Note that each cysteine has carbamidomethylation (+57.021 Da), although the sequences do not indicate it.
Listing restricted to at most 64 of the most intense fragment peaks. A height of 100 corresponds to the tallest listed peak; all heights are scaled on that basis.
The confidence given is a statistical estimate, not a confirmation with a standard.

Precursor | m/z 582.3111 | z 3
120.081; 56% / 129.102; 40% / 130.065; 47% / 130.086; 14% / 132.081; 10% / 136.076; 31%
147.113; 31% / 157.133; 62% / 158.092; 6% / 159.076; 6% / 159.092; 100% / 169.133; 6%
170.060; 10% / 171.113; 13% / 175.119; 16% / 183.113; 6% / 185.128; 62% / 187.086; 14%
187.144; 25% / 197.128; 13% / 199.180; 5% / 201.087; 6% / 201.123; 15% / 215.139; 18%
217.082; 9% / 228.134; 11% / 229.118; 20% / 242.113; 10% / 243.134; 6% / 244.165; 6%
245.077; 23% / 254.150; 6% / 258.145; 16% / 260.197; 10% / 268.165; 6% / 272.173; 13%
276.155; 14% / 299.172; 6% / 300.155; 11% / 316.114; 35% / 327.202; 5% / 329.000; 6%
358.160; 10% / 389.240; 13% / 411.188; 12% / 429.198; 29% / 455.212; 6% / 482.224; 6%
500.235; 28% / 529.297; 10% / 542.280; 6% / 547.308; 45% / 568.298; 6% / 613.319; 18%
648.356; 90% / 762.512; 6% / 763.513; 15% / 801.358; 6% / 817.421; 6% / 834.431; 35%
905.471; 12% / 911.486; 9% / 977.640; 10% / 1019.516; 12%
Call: LAIDEALNAWTGTLEK (confidence 99%)
Chemical formula: C78H125N19O26
Theoretical neutral mass: 1743.9043 Da
Intensity explained: 68%
Bond coverage: 11 of 15
Precursor neutral mass: 1743.911 Da
Matched peaks:
| m/z | ion |
|---|---|
| 129.102 | y1-H2O |
| 130.086 | y1-NH3 |
| 147.113 | y1 |
| 157.133 | a2 |
| 159.076 | internal TG |
| 159.092 | imm. W |
| 185.128 | b2 |
| 187.144 | internal TL-CO |
| 197.128 | internal TL-H2O |
| 201.087 | internal EA |
| 201.123 | internal ID-CO |
| 215.139 | internal TL |
| 217.082 | internal DE-CO |
| 228.134 | internal LN |
| 229.118 | internal ID |
| 243.134 | internal LE |
| 245.077 | internal DE |
| 258.145 | y2-H2O |
| 276.155 | y2 |
| 299.172 | internal ALN |
| 300.155 | internal AID |
| 316.114 | internal DEA |
| 358.160 | internal IDE |
| 389.240 | y3 |
| 429.198 | internal AIDE |
| 529.297 | y5-H2O |
| 542.280 | b5 |
| 547.308 | y5 |
| 613.319 | b6 |
| 648.356 | y6 |
| 834.431 | y7 |
| 905.471 | y8 |
| 911.486 | b9 |
| 1019.516 | y9 |

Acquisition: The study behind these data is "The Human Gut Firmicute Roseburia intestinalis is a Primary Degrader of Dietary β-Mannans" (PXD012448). The sample is from Roseburia intestinalis L1-82. The digestion used trypsin. The fragmentation method was HCD, and the measurements were made on Q Exactive.